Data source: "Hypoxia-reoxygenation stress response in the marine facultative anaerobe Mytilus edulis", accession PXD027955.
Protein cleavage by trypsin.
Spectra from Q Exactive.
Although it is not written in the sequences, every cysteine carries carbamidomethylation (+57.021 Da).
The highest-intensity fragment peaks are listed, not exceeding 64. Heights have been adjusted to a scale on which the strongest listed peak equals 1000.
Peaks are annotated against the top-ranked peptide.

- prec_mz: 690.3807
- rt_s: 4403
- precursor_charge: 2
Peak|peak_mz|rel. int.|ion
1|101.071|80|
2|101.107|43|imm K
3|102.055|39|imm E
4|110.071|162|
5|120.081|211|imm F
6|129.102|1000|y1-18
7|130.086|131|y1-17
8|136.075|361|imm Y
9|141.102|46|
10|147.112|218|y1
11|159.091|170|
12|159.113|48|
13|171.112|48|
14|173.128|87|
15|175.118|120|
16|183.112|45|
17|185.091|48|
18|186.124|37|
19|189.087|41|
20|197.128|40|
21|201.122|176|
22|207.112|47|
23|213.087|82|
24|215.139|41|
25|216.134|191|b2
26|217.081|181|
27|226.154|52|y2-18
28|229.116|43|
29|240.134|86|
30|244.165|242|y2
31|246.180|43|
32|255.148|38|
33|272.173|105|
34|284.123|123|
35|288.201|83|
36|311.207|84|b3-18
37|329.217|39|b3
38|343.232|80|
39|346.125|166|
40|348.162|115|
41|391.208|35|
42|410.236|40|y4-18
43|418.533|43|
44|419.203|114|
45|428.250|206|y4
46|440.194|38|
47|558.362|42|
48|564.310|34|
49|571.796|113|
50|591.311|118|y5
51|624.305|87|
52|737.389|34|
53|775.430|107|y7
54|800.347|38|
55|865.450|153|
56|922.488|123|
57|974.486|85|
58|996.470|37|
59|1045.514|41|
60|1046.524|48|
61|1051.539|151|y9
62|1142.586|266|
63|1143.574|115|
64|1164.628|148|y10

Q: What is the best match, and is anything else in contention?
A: SKLEFAIYPSPK, 99%